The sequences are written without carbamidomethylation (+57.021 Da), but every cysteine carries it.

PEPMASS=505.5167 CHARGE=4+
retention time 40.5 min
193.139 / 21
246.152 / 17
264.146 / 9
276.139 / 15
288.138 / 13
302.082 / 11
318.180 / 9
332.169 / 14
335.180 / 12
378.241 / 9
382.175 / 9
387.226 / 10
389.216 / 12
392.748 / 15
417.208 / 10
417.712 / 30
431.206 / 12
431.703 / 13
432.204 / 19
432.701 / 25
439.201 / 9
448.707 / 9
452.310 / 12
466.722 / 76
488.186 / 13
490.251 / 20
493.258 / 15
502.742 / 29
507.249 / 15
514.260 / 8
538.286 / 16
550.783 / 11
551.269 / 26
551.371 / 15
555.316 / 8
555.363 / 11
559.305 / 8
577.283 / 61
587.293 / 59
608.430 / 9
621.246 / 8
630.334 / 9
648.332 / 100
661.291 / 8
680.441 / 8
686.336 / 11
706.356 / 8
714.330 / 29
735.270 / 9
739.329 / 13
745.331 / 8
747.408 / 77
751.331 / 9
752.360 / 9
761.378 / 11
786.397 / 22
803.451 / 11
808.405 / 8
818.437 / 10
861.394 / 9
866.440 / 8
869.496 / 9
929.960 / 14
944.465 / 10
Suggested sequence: DRHAAYFAALGVVASSVER
Conf.: strong
Chemical formula: C89H139N27O27
Calculated mass: 2018.0334 Da
Precursor mass error: +2.1 ppm
Cleavages seen: 8 of 18
Protein match: Adenylosuccinate lyase (CCNA_02572, A0A0H3CCG5)
Location: 220-238
Taxon: Caulobacter vibrioides
Precursor neutral mass: 2018.038 Da
Ion assignments:
276.139 → b5 2+
382.175 → int. AYF
431.206 → b7 2+
466.722 → b8 2+
551.269 → b5
577.283 → y5
587.293 → b11 2+
648.332 → y6
686.336 → a6
714.330 → b6
747.408 → y7
861.394 → b7

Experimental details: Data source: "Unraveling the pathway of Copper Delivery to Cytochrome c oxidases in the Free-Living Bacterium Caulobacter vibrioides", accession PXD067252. Species: Caulobacter vibrioides NA1000. Recorded for this sample: strain: NA1000; material: whole cells. Proteins were proteolysed with trypsin. What were the spectra measured on? timsTOF Pro.